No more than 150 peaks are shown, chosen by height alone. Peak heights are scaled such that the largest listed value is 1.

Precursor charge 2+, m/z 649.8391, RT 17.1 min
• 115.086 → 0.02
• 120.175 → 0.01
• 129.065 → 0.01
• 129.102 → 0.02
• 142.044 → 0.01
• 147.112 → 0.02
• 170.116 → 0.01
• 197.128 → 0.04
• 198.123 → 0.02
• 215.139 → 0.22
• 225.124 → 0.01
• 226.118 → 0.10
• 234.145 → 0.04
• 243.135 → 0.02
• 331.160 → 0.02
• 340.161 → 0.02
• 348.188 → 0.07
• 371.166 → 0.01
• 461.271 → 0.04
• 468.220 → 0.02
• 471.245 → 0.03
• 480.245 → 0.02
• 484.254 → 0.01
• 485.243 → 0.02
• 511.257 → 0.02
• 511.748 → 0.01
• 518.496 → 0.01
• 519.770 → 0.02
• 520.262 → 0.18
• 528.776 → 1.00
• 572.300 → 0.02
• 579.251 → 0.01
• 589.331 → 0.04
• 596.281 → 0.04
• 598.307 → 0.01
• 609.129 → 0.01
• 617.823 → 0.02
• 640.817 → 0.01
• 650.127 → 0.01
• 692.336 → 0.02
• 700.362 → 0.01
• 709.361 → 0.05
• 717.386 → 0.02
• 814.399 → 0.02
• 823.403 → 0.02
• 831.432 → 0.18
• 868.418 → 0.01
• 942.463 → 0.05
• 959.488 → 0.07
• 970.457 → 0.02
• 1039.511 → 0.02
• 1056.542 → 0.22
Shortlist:
  EIPQNQQINSK (firm, 99%)
Molecular formula: C54H91N17O20
Matched intensity: 90%
Protein match: NAD(P)H-quinone oxidoreductase subunit M, chloroplastic (KIW84_052564, A0A9D5AC36)
Measured neutral mass: 1297.664 Da
Fragment assignments:
y1-H2O+	129.102
y1+	147.112
int(PQ-CO)	198.123
a2+	215.139
b2-H2O+	225.124
int(PQ)	226.118
y2+	234.145
b2+	243.135
y3-NH3+	331.160
int(PQN)	340.161
y3+	348.188
int(QNQ)	371.166
y4+	461.271
int(PQNQ)	468.220
y8-H2O++	471.245
y8++	480.245
int(NQQI)	484.254
y9-H2O++	519.770
y9-NH3++	520.262
y9++	528.776
y5-NH3+	572.300
y5+	589.331
int(PQNQQ)	596.281
b6-H2O+	692.336
y6-NH3+	700.362
int(PQNQQI)	709.361
y6+	717.386
y7-NH3+	814.399
y7+	831.432
y8-NH3+	942.463
y8+	959.488
y9-NH3+	1039.511
y9+	1056.542

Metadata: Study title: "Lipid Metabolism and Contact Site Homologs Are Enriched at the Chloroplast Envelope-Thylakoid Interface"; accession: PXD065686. The sample comes from Lathyrus oleraceus. Recorded for this sample: material: chloroplast membrane fraction; extract: sucrose gradient membrane fraction, in-gel tryptic digest. Proteins were subjected to digestion with trypsin. Instrument of acquisition: Orbitrap Eclipse.